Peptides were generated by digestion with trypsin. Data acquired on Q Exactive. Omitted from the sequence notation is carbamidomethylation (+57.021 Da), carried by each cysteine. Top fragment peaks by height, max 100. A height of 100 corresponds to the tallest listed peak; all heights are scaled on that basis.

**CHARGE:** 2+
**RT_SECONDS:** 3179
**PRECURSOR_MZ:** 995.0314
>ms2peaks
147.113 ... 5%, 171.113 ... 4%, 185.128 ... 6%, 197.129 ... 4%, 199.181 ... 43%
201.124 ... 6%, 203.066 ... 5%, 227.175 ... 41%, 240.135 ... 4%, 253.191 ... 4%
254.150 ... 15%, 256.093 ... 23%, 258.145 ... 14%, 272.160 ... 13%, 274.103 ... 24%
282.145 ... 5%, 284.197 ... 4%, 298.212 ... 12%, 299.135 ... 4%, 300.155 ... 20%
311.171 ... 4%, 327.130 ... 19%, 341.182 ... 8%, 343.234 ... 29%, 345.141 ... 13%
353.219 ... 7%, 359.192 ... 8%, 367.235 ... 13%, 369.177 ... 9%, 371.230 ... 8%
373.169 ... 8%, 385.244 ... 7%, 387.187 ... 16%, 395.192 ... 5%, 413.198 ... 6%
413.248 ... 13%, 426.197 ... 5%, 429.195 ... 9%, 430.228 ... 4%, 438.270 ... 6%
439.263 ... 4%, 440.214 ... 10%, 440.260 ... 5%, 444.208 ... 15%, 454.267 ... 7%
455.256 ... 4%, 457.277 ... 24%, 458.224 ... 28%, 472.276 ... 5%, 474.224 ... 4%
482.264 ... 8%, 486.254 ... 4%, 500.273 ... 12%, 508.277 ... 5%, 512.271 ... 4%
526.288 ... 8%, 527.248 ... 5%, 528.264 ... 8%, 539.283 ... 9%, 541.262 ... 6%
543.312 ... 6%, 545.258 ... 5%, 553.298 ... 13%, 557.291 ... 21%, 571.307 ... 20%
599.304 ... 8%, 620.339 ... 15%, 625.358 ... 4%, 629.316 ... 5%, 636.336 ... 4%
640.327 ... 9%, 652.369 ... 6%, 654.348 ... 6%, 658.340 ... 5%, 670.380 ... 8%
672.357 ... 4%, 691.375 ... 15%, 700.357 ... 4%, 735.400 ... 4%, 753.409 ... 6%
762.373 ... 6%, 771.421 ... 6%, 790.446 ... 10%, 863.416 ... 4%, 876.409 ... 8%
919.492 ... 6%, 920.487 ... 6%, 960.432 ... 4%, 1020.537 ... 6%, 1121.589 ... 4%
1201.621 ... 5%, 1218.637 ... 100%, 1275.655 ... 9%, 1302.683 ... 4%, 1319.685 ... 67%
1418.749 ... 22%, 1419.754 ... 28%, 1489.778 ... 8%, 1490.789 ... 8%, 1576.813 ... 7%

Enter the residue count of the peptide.
Length: 19 residues.

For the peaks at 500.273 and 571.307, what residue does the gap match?
It works out to 71.034, which fits alanine (A) (residue mass 71.037).

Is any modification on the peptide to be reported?
The answer is no.

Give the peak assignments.
y1 at 147.113, y3 at 343.234, y4 at 457.277, y5 at 620.339, y6 at 691.375, y7 at 790.446, y8 at 919.492, y9 at 1020.537, y10 at 1121.589, y11 at 1218.637, y12 at 1319.685, y13 at 1418.749, y14 at 1489.778, y15 at 1576.813, b2 at 227.175, b3 at 298.212, b5 at 500.273, b6 at 571.307, b7 at 670.380, b8 at 771.421, y4-H2O at 439.263, y11-NH3 at 1201.621, b5-H2O at 482.264, b6-H2O at 553.298, b7-H2O at 652.369, b8-H2O at 753.409, a2 at 199.181, a5 at 472.276, a6 at 543.312, internal AV at 171.113, internal LA at 185.128, internal PV at 197.129, internal VT at 201.124, internal DS at 203.066, internal SAV-H2O at 240.135, internal AVT-H2O at 254.150, internal ADS-H2O at 256.093, internal SAV at 258.145, internal AVT at 272.160, internal ADS at 274.103, internal LAD at 300.155, internal NPV at 311.171, internal ADSA at 345.141, internal SAVT at 359.192, internal DSAV at 373.169, internal LADS at 387.187, internal PTTE at 429.195, internal PTTEV at 528.264, internal PTTEVA at 599.304, y8 isotope at 920.487, y13 isotope at 1419.754, y14 isotope at 1490.789

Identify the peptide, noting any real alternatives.
LLADSAVTPTTEVAYNPVK, probability 99%

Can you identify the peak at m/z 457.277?
The peak at m/z 457.277 is assigned to y4, which represents the last 4 residues (NPVK), charge 1+.

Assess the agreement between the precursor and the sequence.
The error is +0.8 ppm, given a calculated m/z of 995.0306.

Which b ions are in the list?
b2, b3, b5, b6, b7 and b8.